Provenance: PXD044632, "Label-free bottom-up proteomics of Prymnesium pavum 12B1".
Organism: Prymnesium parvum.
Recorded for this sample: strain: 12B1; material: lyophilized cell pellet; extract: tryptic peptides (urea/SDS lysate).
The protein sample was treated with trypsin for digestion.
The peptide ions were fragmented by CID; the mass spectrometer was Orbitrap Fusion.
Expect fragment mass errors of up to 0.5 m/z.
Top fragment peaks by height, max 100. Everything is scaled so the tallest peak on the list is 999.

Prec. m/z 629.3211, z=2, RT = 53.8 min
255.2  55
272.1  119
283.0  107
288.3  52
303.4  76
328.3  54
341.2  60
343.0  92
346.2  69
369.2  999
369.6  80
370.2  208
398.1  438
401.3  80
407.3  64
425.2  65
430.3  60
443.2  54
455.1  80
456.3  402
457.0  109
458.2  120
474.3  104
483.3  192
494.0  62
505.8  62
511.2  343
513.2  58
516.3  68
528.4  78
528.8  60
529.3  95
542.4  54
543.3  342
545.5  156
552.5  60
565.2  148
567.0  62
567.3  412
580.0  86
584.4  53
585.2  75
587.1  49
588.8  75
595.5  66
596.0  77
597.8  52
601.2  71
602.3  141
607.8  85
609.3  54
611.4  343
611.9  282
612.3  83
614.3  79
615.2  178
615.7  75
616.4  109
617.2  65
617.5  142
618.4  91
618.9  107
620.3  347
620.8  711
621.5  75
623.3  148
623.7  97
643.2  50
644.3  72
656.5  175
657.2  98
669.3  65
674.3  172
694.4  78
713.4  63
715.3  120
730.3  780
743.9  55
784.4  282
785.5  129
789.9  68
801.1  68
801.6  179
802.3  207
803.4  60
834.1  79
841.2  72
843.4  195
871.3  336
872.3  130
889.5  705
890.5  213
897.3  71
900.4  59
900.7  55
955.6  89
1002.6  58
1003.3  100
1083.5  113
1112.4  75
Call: SDSALQLSSPPR
P(correct): 99%
Mods: none; Elemental formula: C52H88N16O20; Theoretical neutral mass: 1256.6361 Da; Explained intensity: 30%; Protein match: PPC domain-containing protein (AB1Y20_017827, A0AB34JMU4); Taxon: Prymnesium parvum; Residues whose order the peaks leave open: S1-L5
Fragment annotation: 369.2 (y3) | 889.5 (b9) | 456.3 (y4) | 620.3 (precursor-H2O^2) | 543.3 (y5) | 784.4 (y7 or b8-H2O) | 890.5 (b9 13C) | 802.3 (b8) | 656.5 (y6) | 602.3 (b6) | 715.3 (b7) | 272.1 (y2) | 1083.5 (b11) | 474.3 (b5) | 585.2 (b6-NH3) | 803.4 (b8 13C) | 255.2 (y2-NH3)